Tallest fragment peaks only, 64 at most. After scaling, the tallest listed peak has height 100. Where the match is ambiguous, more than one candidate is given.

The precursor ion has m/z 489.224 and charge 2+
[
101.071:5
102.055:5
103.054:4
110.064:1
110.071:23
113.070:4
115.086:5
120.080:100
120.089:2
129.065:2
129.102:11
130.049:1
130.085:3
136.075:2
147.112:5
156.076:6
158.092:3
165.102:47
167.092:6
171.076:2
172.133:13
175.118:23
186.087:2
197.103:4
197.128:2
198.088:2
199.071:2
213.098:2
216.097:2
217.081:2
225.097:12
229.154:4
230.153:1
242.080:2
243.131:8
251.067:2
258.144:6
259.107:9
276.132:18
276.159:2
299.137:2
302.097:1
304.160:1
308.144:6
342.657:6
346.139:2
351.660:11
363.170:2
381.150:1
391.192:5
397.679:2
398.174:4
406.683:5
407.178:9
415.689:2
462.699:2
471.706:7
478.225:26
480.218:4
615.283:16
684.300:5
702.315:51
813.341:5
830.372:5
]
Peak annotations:
imm(Q)	101.071
imm(E)	102.055
imm(H)	110.071
imm(F)	120.080
y_1-NH3	158.092
y_1	175.118
internal-SH-CO	197.103
internal-QS-H2O	198.088
internal-SE-H2O	199.071
internal-QS	216.097
internal-SE	217.081
internal-SH	225.097
b_2-NH3	259.107
b_2	276.132
y_5-H2O 2+	299.137
y_2	304.160
y_5 2+	308.144
y_6-H2O 2+	342.657
b_3-NH3	346.139
y_6 2+	351.660
b_3	363.170
y_3	391.192
y_7-H2O 2+	406.683
y_7-NH3 2+	407.178
y_7 2+	415.689
y_4	478.225
parent-H2O 2+	480.218
y_5	615.283
y_6-H2O	684.300
y_6	702.315
y_7-NH3	813.341
y_7	830.372
Call: FQSHSSER
P(correct): 0.99
Lower-ranked matches: none
Matched intensity: 70%; Bond coverage: 7 of 7; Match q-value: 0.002; From protein: Filaggrin-2 (FLG2, Q5D862); Cleavage: one end was not made by the enzyme; Order not fixed by the main ion series: none

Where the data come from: This sample is of Homo sapiens origin. Sample details: material: tape-stripped skin stratum corneum; clinical group: normal skin. The digestion used trypsin. For these measurements the instrument was Q Exactive and fragmentation was done by HCD.